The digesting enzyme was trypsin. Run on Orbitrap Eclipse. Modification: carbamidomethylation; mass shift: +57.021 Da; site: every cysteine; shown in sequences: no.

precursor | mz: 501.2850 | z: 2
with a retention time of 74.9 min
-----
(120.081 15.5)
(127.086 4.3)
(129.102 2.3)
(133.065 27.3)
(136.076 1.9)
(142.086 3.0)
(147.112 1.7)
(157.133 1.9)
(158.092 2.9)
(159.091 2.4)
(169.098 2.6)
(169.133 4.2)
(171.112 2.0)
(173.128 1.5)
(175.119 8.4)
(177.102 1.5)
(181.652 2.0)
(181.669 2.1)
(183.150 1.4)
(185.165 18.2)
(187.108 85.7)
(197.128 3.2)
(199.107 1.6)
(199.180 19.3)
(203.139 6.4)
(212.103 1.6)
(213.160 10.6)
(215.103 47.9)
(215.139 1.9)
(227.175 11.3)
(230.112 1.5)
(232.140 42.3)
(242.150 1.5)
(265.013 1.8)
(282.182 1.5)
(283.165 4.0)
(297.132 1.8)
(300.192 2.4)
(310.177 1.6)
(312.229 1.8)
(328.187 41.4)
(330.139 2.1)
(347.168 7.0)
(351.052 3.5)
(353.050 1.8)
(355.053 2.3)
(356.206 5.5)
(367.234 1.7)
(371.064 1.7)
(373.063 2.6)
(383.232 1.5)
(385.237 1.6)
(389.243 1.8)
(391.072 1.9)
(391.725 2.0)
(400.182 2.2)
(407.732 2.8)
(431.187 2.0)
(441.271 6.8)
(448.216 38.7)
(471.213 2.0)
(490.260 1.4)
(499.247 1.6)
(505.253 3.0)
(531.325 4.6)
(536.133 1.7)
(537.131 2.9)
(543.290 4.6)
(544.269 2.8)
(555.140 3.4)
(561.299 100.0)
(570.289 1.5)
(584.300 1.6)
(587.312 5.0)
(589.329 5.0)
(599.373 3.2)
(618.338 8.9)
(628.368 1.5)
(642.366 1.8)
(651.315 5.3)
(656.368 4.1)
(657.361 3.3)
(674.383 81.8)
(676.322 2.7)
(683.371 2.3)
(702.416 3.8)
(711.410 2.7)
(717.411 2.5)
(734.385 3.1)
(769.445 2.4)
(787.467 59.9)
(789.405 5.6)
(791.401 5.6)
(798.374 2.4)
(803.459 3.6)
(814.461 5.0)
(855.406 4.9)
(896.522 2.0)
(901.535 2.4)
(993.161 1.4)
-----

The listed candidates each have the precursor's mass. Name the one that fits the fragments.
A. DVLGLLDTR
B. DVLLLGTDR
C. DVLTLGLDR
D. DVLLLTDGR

The answer is D.

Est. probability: 0.99
Assignments:
- 158.09: y1-NH3
- 175.12: y1
- 185.17: VL-CO internal
- 187.11: a2
- 197.13: LT-H2O internal
- 199.18: LL-CO internal
- 213.16: VL internal
- 215.10: b2
- 215.14: LT internal
- 227.18: LL internal
- 232.14: y2
- 300.19: a3
- 310.18: b3-H2O
- 328.19: b3
- 330.14: y3-NH3
- 347.17: y3
- 431.19: y4-NH3
- 441.27: b4
- 448.22: y4
- 543.29: y5-H2O
- 544.27: y5-NH3
- 561.30: y5
- 656.37: y6-H2O
- 657.36: y6-NH3
- 674.38: y6
- 787.47: y7